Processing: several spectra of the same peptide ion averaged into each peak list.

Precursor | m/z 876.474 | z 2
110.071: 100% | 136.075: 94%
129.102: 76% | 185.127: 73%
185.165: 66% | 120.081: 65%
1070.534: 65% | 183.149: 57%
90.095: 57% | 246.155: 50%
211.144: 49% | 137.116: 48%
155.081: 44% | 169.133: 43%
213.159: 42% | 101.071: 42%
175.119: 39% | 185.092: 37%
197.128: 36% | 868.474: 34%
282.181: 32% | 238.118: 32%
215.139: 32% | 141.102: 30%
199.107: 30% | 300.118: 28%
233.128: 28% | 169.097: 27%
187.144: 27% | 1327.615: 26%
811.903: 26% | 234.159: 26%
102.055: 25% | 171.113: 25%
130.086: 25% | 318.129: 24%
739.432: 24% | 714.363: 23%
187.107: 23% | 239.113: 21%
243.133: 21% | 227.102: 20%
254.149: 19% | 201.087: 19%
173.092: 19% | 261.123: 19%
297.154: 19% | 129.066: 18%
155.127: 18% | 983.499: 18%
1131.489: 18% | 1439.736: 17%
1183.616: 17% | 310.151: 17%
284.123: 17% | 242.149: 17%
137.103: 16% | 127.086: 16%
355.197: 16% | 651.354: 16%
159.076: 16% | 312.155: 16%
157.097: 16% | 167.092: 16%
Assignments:
* 101.071 = Q immonium
* 102.055 = E immonium
* 185.127 = y1+
* 185.165 = a2+
* 213.159 = b2+
* 739.432 = y6+
* 868.474 = y7+
* 983.499 = y8+
* 1070.534 = y9+
* 1183.616 = y10+
Call: IVTPGTISDEALLQER(+10.01)
Conf.: strong
Other candidates: -
Molecular formula: C69[13C]6H128N16[15N]4O27 | Monoisotopic mass: 1750.9340 Da | Explained intensity: 20%

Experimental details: The sample was prepared from Escherichia coli. Precursors were fragmented using HCD.